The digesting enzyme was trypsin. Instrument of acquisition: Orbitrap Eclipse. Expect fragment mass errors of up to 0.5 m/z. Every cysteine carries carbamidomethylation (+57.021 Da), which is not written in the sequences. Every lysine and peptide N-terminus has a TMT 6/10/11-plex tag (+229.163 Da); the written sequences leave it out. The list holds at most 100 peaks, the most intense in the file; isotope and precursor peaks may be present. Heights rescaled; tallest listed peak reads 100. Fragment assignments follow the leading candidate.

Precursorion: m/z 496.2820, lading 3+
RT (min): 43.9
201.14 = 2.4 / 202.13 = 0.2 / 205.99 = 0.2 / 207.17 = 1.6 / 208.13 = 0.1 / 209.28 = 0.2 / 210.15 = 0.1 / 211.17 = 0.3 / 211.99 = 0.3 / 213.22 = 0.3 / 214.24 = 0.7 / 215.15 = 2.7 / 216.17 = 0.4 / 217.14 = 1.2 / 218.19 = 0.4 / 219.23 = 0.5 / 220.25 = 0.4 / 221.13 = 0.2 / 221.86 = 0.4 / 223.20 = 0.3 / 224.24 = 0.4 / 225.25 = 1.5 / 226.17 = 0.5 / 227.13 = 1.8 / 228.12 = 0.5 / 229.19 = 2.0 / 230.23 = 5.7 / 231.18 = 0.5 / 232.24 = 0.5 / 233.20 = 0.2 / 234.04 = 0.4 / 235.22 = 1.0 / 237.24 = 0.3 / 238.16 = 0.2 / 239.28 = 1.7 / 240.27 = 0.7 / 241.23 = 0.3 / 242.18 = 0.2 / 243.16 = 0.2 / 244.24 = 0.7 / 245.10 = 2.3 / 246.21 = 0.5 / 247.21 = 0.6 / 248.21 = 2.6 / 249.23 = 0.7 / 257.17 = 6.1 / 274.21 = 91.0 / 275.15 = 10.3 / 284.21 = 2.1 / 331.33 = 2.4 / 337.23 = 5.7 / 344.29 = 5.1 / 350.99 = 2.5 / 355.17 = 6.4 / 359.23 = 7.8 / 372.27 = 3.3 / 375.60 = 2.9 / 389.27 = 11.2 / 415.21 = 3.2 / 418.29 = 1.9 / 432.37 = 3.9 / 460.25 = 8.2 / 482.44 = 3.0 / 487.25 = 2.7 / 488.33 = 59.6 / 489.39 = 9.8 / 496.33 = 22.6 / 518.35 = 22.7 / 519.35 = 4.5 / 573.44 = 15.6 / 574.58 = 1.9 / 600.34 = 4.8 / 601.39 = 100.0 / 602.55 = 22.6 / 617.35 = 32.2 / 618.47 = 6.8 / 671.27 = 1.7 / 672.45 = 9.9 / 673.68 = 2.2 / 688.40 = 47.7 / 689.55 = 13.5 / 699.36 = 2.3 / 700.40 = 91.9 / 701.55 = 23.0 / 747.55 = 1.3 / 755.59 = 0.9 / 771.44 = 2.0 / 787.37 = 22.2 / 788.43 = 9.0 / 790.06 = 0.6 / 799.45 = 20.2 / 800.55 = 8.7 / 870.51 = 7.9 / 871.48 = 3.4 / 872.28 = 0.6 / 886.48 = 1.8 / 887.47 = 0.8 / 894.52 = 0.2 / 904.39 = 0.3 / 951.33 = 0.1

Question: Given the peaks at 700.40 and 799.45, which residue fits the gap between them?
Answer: That is a gap of 99.05, so it matches valine (V) (residue mass 99.07).

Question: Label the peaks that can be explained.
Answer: 274.21: y2; 389.27: y3; 518.35: y4; 617.35: y5; 688.40: y6; 787.37: y7; 359.23: b1; 488.33: b2; 601.39: b3; 700.40: b4; 799.45: b5; 870.51: b6; 257.17: y2-NH3; 372.27: y3-NH3; 600.34: y5-NH3; 331.33: a1; 460.25: a2; 573.44: a3; 672.45: a4; 489.39: b2 isotope; 519.35: y4 isotope; 602.55: b3 isotope; 618.47: y5 isotope; 689.55: y6 isotope; 701.55: b4 isotope; 788.43: y7 isotope; 800.55: b5 isotope; 871.48: b6 isotope

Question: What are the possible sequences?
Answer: EELVVAVEDVR
Estimated probability: 99%

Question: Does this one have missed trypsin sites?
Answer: None present.

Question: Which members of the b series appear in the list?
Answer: b1, b2, b3, b4, b5 and b6.